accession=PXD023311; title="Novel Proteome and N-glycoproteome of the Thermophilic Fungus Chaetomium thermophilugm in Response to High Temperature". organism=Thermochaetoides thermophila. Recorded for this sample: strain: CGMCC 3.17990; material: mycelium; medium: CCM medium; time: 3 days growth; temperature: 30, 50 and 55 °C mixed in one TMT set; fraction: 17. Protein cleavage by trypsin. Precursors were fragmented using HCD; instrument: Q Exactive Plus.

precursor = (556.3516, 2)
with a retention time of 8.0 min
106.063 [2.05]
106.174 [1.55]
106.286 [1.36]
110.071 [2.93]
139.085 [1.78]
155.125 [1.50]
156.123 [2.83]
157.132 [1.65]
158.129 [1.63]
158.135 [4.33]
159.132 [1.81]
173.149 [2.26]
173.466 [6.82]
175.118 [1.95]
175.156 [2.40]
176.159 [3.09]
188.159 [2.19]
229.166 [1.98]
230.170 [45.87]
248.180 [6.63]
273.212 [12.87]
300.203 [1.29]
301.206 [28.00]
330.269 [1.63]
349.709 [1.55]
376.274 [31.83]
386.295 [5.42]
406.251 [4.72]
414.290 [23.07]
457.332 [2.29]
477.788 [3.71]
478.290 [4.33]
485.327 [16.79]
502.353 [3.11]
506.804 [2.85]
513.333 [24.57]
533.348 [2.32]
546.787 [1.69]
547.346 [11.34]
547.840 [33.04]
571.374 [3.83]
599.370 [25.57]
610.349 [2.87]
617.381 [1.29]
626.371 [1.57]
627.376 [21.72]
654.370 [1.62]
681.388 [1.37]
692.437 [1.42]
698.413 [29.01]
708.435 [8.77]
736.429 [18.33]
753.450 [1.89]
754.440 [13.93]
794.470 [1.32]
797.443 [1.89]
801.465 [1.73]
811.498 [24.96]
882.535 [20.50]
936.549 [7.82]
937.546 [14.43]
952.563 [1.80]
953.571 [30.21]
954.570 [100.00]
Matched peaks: y1 +K[+229.1629] at 376.274, y2 +H at 513.333, y6 at 811.498, y6++ at 406.251, b1 +[+229.1629]-A at 301.206, b5 at 599.370, b6 +H at 736.429, y6-NH3 at 794.470, a1 at 273.212, a5 at 571.374, a6 at 708.435, prec-H2O++ at 547.346, prec-NH3++ at 547.840, Imm-H at 110.071, whole tag at 230.170
Assignment: [+229.1629]-AGGLAHK[+229.1629]
Probability: 0.50
Runners-up: anything else, 0.50
Observed mass: 1110.689 Da